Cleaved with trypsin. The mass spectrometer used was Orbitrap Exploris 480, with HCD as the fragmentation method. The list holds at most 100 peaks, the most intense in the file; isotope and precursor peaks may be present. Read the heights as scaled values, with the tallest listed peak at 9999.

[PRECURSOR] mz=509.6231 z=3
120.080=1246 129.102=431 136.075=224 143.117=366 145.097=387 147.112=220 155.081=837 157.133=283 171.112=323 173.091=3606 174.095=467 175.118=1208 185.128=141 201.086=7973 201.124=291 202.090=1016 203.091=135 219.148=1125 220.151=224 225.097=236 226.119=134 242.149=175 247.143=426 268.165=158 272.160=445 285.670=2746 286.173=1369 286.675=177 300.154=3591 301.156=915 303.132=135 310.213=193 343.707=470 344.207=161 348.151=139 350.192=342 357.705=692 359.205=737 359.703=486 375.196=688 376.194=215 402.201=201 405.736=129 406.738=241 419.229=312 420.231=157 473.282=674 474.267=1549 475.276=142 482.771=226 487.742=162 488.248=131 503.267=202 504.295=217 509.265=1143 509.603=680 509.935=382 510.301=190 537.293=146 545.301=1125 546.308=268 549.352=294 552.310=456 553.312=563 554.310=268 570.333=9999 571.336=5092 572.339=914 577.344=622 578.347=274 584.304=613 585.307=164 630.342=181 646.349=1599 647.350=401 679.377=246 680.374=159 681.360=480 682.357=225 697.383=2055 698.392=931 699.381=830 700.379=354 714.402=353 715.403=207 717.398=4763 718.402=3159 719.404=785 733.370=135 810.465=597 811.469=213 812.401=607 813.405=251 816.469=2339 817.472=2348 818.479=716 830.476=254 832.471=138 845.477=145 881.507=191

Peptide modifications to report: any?
Yes, as follows: deamidation on N1.

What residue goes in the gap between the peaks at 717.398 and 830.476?
Here the gap is 113.078, a match for leucine or isoleucine (L/I) with its residue mass of 113.084.

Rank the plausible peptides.
- N(+0.98)GSKPVLIATAVAER (firm)

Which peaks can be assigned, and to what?
570.333 (y11 2+), 201.086 (int AE), 717.398 (y7), 173.091 (int AT), 300.154 (int VAE), 718.402 (y7 iso1), 697.383 (b7), 646.349 (y6), 474.267 (y4), 286.173 (int IAT), 175.118 (y1), 545.301 (y5), 202.090 (int AE iso1), 698.392 (b7 iso1), 301.156 (int VAE iso1), 155.081 (int AT-H2O), 699.381 (y7-H2O), 719.404 (y7 iso2), 359.205 (y7 2+), 375.196 (y3), 584.304 (b6), 810.465 (b8), 359.703 (y7 2+ iso1), 174.095 (int AT iso1), 272.160 (int TAV), 647.350 (y6 iso1), 145.097 (int AT-CO), 143.117 (int AV-CO), 700.379 (y7-H2O iso1), 350.192 (y7-H2O 2+), 171.112 (int AV), 157.133 (int IA-CO), 546.308 (y5 iso1), 830.476 (y8), 679.377 (b7-H2O), 406.738 (y8-H2O 2+), 482.771 (b10-H2O 2+), 811.469 (b8 iso1), 310.213 (int PVL), 881.507 (b9), 242.149 (int AVA), 585.307 (b6 iso1), 680.374 (b7-H2O iso1), 268.165 (int IAT-H2O), 185.128 (int IA), 203.091 (int AE iso2), 405.736 (b8 2+)